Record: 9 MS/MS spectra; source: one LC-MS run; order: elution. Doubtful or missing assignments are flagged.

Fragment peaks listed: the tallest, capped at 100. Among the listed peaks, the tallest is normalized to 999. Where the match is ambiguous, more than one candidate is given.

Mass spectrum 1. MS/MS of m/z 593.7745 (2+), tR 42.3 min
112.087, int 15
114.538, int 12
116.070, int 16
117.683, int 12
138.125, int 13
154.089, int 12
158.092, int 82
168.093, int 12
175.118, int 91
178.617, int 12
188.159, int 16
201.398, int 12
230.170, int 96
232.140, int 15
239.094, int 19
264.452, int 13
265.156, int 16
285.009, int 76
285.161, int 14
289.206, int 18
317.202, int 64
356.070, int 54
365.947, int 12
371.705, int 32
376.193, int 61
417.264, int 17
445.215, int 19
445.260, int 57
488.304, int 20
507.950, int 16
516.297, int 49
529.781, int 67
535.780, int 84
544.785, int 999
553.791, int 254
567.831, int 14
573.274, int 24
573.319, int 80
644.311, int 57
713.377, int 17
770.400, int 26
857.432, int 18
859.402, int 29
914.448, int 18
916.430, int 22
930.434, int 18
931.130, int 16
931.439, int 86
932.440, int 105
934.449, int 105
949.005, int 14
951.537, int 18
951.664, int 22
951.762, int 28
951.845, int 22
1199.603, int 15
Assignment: [TMT6plex]-SQAGAS[Phospho]GSGR
Probability: 98%
Bonds covered: 7 of 9
Precursor neutral mass: 1185.534 Da
Residues whose order the peaks leave open: A5-S6, G7-S8
Fragment annotation: y1 = 175.118, y2 = 232.140, y4 = 376.193, b1 = 317.202, b2 = 445.260, b3 = 516.297, b4 = 573.319, y1-17 = 158.092, y5-98 = 445.215, y7-98 = 573.274, y8-98 = 644.311, b6-98 = 713.377, b7-98 = 770.400, b8-98 = 857.432, b9-98 = 914.448, a1 = 289.206, a2 = 417.264, a3 = 488.304, precursor-98^2+ = 544.785, immonium R-17 = 112.087, tag ion = 230.170

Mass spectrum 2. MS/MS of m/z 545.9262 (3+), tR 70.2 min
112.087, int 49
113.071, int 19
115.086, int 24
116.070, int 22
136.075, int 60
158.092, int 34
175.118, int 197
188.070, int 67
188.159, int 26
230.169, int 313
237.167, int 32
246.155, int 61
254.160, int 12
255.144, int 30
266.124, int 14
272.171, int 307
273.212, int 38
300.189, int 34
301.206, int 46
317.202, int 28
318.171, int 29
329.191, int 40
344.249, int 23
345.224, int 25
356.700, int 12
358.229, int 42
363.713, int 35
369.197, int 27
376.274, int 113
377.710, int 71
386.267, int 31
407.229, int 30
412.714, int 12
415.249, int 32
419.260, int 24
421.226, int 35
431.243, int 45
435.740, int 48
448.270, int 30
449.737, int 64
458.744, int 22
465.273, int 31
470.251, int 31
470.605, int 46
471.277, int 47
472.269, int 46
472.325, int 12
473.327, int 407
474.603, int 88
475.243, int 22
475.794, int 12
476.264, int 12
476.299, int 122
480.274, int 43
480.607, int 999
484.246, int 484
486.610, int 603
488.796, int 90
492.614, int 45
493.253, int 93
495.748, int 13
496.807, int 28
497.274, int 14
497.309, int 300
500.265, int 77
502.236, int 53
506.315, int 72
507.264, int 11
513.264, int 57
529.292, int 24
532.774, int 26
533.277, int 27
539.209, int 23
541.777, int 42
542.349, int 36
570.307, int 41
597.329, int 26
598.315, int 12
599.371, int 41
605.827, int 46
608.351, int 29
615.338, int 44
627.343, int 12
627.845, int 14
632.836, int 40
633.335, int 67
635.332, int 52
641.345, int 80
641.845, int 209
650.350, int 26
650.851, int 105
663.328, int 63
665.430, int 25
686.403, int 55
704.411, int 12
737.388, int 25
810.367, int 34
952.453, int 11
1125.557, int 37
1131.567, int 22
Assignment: [TMT6plex]-AGGGGS[Phospho]RSGS[Phospho]PK[TMT6plex]
Probability: 98%
Bonds covered: 7 of 11
Precursor neutral mass: 1634.757 Da
Residues whose order the peaks leave open: S6-S10
Fragment annotation: y1 = 376.274, y2 = 473.327, y2^2+ = 237.167, b1 = 301.206, b2 = 358.229, b3 = 415.249, b4 = 472.269, b5 = 529.292, y3-98 = 542.349, y4-98 = 599.371, y4-98^2+ = 300.189, y5-98 = 686.403, b6-98 = 598.315, b7-98^2+ = 377.710, b8-98^2+ = 421.226, b9-98^2+ = 449.737, a1 = 273.212, precursor-98^3+ = 513.264, immonium R-17 = 112.087, tag ion = 230.169

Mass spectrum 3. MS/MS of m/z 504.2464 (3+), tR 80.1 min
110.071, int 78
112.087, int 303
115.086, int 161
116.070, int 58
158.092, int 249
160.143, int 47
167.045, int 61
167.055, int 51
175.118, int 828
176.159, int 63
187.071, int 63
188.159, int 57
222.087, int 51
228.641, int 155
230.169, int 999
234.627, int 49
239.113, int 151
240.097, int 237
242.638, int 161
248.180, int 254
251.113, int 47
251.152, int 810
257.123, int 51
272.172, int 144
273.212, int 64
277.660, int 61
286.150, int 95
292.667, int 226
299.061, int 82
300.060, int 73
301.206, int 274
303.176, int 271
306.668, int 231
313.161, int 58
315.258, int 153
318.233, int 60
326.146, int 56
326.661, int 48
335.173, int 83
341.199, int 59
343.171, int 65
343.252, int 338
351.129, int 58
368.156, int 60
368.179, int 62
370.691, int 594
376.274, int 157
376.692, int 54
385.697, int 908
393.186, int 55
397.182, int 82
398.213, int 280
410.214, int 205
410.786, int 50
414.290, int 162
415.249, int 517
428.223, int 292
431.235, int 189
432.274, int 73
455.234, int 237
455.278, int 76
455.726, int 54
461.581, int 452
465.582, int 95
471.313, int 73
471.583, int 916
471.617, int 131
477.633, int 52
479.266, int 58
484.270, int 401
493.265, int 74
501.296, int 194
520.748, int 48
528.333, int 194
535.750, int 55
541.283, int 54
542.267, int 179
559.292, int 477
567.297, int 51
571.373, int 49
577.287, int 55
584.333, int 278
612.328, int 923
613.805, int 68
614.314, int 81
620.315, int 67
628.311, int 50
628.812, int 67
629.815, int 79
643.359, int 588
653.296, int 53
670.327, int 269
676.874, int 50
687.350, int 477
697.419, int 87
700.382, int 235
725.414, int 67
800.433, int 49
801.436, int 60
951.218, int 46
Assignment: [TMT6plex]-LAGGDGERPSS[Phospho]R
Probability: 80%
Close rivals: [TMT6plex]-LAGGDGERPS[Phospho]SR, 20%
Precursor neutral mass: 1509.717 Da
Fragment annotation, taking the likeliest candidate: y1 = 175.118, b1 = 343.252, b2 = 414.290, b3 = 471.313, b4 = 528.333, b5 = 643.359, b6 = 700.382, b8^2+ = 493.265, y1-17 = 158.092, y4-98 = 428.223, y5-98^2+ = 292.667, y7-98^2+ = 385.697, y11-98^2+ = 535.750, a1 = 315.258, precursor-98^3+ = 471.583, internal GER = 343.171, immonium R-17 = 112.087, tag ion = 230.169

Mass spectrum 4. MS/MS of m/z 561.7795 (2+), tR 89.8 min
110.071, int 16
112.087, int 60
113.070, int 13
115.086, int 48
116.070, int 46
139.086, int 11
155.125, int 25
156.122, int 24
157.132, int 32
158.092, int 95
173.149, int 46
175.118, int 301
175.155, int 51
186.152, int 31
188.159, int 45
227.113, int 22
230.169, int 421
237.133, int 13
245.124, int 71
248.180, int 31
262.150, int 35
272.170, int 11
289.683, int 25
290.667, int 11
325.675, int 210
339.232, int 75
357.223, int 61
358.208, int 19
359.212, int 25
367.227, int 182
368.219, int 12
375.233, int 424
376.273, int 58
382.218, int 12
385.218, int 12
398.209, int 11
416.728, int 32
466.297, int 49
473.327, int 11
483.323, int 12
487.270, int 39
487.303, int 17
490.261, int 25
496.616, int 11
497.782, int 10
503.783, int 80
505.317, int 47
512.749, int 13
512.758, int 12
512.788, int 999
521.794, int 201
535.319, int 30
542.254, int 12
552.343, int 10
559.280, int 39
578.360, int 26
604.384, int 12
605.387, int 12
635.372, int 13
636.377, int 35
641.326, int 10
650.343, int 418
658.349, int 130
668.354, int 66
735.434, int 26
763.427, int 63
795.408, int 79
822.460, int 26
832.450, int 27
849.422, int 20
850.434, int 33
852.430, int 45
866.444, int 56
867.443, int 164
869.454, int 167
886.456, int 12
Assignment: [TMT6plex]-HVS[Phospho]DLSR
Probability: 95%
Bonds covered: 6 of 6
Precursor neutral mass: 1121.544 Da
Residues whose order the peaks leave open: none
Fragment annotation: y1 = 175.118, y2 = 262.150, y3 = 375.233, y4 = 490.261, b1 = 367.227, b2 = 466.297, y1-17 = 158.092, y2-17 = 245.124, y3-18 = 357.223, y3-17 = 358.208, y5-98 = 559.280, y6-98 = 658.349, b3-98 = 535.319, b4-98 = 650.343, b4-98^2+ = 325.675, b5-98 = 763.427, b5-98^2+ = 382.218, a1 = 339.232, precursor-98^2+ = 512.788, immonium H = 110.071, immonium R-17 = 112.087, tag ion = 230.169

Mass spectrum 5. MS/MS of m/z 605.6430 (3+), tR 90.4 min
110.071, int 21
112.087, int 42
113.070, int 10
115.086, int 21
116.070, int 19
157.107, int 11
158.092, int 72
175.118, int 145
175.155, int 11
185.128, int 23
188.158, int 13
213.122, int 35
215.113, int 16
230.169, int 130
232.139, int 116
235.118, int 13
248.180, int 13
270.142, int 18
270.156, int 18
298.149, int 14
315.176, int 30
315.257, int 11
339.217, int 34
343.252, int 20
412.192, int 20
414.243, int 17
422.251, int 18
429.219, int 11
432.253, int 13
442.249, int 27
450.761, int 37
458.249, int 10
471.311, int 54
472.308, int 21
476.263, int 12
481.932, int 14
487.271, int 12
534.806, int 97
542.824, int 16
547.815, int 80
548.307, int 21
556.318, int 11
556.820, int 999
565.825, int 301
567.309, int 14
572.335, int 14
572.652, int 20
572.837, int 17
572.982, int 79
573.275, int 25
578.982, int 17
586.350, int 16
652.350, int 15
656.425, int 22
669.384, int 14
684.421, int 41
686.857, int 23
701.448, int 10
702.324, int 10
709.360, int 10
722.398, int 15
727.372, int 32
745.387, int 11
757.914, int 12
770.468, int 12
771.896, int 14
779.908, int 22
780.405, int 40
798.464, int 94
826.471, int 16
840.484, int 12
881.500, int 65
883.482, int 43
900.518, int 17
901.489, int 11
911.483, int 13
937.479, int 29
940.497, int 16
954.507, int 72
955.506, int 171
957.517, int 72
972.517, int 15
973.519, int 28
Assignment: [TMT6plex]-LQPHERPTDS[Phospho]VAR
Probability: 80%
Close rivals: [TMT6plex]-LQPHERPT[Phospho]DSVAR, 10%
Precursor neutral mass: 1813.907 Da
Fragment annotation, taking the likeliest candidate: y1 = 175.118, b1 = 343.252, b2 = 471.311, b9^2+ = 652.350, y1-18 = 157.107, y1-17 = 158.092, y4-98 = 414.243, y7-98 = 727.372, y8-98 = 883.482, y8-98^2+ = 442.249, b6-17^2+ = 487.271, b10-98^2+ = 686.857, a1 = 315.257, precursor-98^3+ = 572.982, immonium H = 110.071, immonium R-17 = 112.087, tag ion = 230.169

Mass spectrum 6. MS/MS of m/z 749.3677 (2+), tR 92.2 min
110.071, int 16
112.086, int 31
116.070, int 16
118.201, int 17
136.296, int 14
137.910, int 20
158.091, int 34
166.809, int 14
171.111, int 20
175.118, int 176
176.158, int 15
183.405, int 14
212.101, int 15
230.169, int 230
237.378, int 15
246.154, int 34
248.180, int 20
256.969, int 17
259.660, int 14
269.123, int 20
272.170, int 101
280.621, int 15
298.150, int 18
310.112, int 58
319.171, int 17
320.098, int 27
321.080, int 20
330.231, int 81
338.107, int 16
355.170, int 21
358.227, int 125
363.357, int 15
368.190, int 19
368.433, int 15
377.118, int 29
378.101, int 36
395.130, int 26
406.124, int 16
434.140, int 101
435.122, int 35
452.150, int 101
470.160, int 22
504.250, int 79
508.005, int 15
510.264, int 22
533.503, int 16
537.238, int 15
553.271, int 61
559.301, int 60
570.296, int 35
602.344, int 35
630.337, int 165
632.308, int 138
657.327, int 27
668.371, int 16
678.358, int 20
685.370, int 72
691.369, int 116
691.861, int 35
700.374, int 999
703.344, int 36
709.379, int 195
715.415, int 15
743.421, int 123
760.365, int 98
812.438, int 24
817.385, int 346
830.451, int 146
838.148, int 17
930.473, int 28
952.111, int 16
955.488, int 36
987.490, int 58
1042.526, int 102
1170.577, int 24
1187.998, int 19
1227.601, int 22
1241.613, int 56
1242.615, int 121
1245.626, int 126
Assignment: [TMT6plex]-QSGGAISPT[Phospho]GSAR
Probability: 75%
Close rivals: [TMT6plex]-QSGGAIS[Phospho]PTGSAR, 10%; [TMT6plex]-QSGGAISPTGS[Phospho]AR, 10%
Precursor neutral mass: 1496.721 Da
Fragment annotation, taking the likeliest candidate: y1 = 175.118, y2 = 246.154, b1 = 358.227, b4 = 559.301, b5 = 630.337, b6 = 743.421, b7 = 830.451, y1-17 = 158.091, y6-98 = 570.296, y7-98 = 657.327, y11-98 = 955.488, y12-98 = 1042.526, b7-18 = 812.438, a1 = 330.231, a5 = 602.344, precursor-98^2+ = 700.374, immonium R-17 = 112.086, tag ion = 230.169

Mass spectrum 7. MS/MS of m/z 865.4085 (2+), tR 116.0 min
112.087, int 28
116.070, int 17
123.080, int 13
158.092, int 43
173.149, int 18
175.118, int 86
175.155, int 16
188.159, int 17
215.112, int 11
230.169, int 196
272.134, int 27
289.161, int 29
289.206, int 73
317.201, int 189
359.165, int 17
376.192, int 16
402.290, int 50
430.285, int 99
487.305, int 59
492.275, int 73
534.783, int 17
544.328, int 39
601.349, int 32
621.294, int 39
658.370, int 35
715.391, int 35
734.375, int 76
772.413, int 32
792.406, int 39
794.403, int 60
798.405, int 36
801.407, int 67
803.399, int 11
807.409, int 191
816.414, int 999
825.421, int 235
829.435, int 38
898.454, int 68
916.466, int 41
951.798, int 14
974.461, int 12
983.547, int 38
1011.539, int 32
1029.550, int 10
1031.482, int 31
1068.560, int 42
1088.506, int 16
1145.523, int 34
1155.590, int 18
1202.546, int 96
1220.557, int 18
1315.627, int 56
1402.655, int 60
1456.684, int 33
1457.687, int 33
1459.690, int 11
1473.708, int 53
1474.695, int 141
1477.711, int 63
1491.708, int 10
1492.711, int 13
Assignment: [TMT6plex]-SLGGGGGGGS[Phospho]LGSTSGGR
Probability: 98%
Bonds covered: 14 of 17
Precursor neutral mass: 1728.802 Da
Residues whose order the peaks leave open: G12-T14
Fragment annotation: y1 = 175.118, y3 = 289.161, y4 = 376.192, y7 = 621.294, y8 = 734.375, b1 = 317.201, b2 = 430.285, b3 = 487.305, b4 = 544.328, b5 = 601.349, b6 = 658.370, b7 = 715.391, b8 = 772.413, b9 = 829.435, y1-17 = 158.092, y2-17 = 215.112, y3-17 = 272.134, y4-17 = 359.165, y9-98 = 803.399, y12-98 = 974.461, y13-98 = 1031.482, y14-98 = 1088.506, y15-98 = 1145.523, y16-98 = 1202.546, y17-98 = 1315.627, b10-98 = 898.454, b11-98 = 1011.539, b12-98 = 1068.560, b13-98 = 1155.590, a1 = 289.206, a2 = 402.290, precursor-98^2+ = 816.414, immonium R-17 = 112.087, tag ion = 230.169

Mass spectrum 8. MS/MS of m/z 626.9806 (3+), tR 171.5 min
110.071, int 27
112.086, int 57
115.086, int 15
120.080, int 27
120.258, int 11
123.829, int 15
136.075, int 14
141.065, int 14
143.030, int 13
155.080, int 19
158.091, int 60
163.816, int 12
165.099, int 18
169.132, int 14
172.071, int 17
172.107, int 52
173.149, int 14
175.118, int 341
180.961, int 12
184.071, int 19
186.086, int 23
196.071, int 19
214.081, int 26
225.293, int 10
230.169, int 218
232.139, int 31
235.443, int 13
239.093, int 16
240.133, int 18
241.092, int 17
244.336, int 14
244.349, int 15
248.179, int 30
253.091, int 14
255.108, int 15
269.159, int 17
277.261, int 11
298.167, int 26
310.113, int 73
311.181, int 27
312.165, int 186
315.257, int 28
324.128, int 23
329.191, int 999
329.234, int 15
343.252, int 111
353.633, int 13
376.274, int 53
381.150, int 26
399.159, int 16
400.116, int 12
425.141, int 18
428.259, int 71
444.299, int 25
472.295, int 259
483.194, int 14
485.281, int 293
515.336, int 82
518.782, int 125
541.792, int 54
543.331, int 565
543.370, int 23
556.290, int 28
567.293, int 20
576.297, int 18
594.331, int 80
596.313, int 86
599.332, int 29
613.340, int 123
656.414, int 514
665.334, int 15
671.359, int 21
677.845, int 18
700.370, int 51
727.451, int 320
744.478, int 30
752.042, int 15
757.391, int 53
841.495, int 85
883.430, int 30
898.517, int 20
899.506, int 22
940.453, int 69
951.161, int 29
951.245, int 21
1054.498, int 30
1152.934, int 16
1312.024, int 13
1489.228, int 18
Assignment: [TMT6plex]-LEALANGGS[Phospho]GSQGVPGR
Probability: 99%
Bonds covered: 15 of 16
Precursor neutral mass: 1877.920 Da
Residues whose order the peaks leave open: G8-S9
Fragment annotation: y1 = 175.118, y2 = 232.139, y3 = 329.191, y3^2+ = 165.099, y4 = 428.259, y5 = 485.281, y6 = 613.340, y7 = 700.370, y8 = 757.391, b1 = 343.252, b2 = 472.295, b3 = 543.331, b4 = 656.414, b5 = 727.451, b6 = 841.495, b7 = 898.517, y1-17 = 158.091, y3-18 = 311.181, y3-17 = 312.165, y6-17 = 596.313, y10-98 = 883.430, y11-98 = 940.453, y12-98 = 1054.498, a1 = 315.257, a2 = 444.299, a3 = 515.336, internal PG = 155.080, internal NG = 172.071, internal AN = 186.086, immonium R-17 = 112.086, tag ion = 230.169

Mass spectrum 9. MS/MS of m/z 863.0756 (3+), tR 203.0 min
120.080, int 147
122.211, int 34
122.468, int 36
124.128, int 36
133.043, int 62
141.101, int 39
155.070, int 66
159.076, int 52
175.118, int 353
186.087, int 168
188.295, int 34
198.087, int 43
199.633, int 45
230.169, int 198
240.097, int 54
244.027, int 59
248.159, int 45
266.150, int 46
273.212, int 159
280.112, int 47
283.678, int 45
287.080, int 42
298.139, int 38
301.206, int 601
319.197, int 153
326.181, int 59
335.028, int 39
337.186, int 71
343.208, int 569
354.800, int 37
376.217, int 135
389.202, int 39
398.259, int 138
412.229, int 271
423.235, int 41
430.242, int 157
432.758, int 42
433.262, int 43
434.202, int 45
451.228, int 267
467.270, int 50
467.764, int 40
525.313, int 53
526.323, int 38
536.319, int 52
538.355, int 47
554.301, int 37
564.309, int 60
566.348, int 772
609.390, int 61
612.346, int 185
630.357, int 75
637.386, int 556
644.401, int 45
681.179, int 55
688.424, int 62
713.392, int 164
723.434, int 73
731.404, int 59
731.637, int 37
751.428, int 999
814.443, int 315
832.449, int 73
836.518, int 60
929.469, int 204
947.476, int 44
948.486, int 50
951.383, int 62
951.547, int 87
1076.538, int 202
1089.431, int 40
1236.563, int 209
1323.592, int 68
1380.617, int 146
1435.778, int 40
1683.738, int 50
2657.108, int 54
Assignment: [TMT6plex]-APPAANLSGTGSC[Carbamidomethyl]FDTTSLS[Phospho]PAR
Probability: 75%
Close rivals: [TMT6plex]-APPAANLSGTGSC[Carbamidomethyl]FDT[Phospho]TSLSPAR, 10%; [TMT6plex]-APPAANLSGTGSC[Carbamidomethyl]FDTT[Phospho]SLSPAR, 5%; [TMT6plex]-APPAANLSGTGSC[Carbamidomethyl]FDTTS[Phospho]LSPAR, 5%
Precursor neutral mass: 2586.205 Da
Fragment annotation, taking the likeliest candidate: y1 = 175.118, y3 = 343.208, b1 = 301.206, b2 = 398.259, b4 = 566.348, b5 = 637.386, b6 = 751.428, b8 = 951.547, y3-17 = 326.181, y4-98 = 412.229, y5-98 = 525.313, y6-98 = 612.346, y7-98 = 713.392, y8-98 = 814.443, y9-98 = 929.469, y10-98 = 1076.538, y11-98 = 1236.563, y12-98 = 1323.592, y13-98 = 1380.617, a1 = 273.212, a4 = 538.355, a5 = 609.390, a6 = 723.434, internal GT = 159.076, internal AN = 186.087, internal PPA = 266.150, internal PPAA = 337.186, internal PPAAN = 451.228, internal PPAANL = 564.309, immonium F = 120.080, immonium C(cam) = 133.043, tag ion = 230.169

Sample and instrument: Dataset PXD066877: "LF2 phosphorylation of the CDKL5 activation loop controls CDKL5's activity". The sample was prepared from Chlamydomonas reinhardtii. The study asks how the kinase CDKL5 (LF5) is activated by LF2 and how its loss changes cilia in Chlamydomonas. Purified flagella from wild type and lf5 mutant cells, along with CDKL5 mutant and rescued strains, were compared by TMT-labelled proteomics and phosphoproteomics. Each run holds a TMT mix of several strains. The sample: method: TMT 6-plex, Q Exactive Plus. Digestion of the proteins employed trypsin. Fragmentation technique: HCD.